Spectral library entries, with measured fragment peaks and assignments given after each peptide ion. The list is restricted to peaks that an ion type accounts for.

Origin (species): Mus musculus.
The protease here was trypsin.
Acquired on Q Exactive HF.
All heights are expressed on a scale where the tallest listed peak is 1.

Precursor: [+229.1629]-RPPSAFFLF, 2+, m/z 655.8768
120.081 <1.00> = imm F | 166.086 <0.09> = y(1) | 230.170 <0.10> = intact tag | 279.170 <0.05> = y(2) | 282.145 <0.02> = int. PPS
334.208 <0.08> = b(4)²⁺ | 353.182 <0.04> = int. PPSA | 369.727 <0.19> = b(5)²⁺ | 386.271 <0.17> = b(1) | 443.261 <0.24> = b(6)²⁺
500.251 <0.05> = int. PPSAF | 516.795 <0.08> = b(7)²⁺ | 647.320 <0.02> = int. PPSAFF | 650.383 <0.07> = b(4)-NH3 | 667.410 <0.03> = b(4)
710.452 <0.08> = a(5) | 721.419 <0.17> = b(5)-NH3 | 738.446 <0.13> = b(5) | 857.519 <0.25> = a(6) | 868.488 <0.07> = b(6)-NH3
885.515 <0.17> = b(6) | 925.483 <0.03> = y(8) | 1004.588 <0.30> = a(7) | 1015.558 <0.02> = b(7)-NH3 | 1032.582 <0.07> = b(7)
Confidence: 99%

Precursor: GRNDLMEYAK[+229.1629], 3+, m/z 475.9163
136.076 <0.66> = imm Y | 197.103 <0.09> = b(2)-NH3 | 201.123 <0.20> = int. DL-CO | 214.130 <0.05> = b(2) | 229.118 <0.10> = int. DL
230.170 <1.00> = intact tag | 328.172 <0.04> = b(3) | 376.275 <0.93> = y(1) | 426.172 <0.05> = b(4)-NH3 | 443.199 <0.74> = b(4)
447.312 <0.56> = y(2) | 481.214 <0.04> = b(8)-H2O²⁺ | 528.289 <0.04> = a(5) | 556.283 <0.21> = b(5) | 610.376 <0.17> = y(3)
659.329 <0.10> = a(6) | 687.324 <0.08> = b(6) | 739.419 <0.04> = y(4) | 788.372 <0.13> = a(7) | 816.367 <0.07> = b(7)
Confidence: 99%

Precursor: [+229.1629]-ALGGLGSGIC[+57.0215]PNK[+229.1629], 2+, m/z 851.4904
228.134 <0.02> = int. LGG | 230.170 <1.00> = intact tag | 273.212 <0.08> = a(1) | 301.207 <0.21> = b(1) | 376.276 <0.21> = y(1)
386.297 <0.02> = a(2) | 414.290 <0.07> = b(2) | 471.313 <0.07> = b(3) | 490.318 <0.04> = y(2) | 528.335 <0.12> = b(4)
587.372 <0.22> = y(3) | 613.423 <0.05> = a(5) | 641.420 <0.06> = b(5) | 698.440 <0.06> = b(6) | 747.403 <0.10> = y(4)
785.473 <0.04> = b(7) | 842.493 <0.10> = b(8) | 927.584 <0.05> = a(9) | 955.577 <0.05> = b(9) | 1061.561 <0.04> = y(8)
Confidence: 99%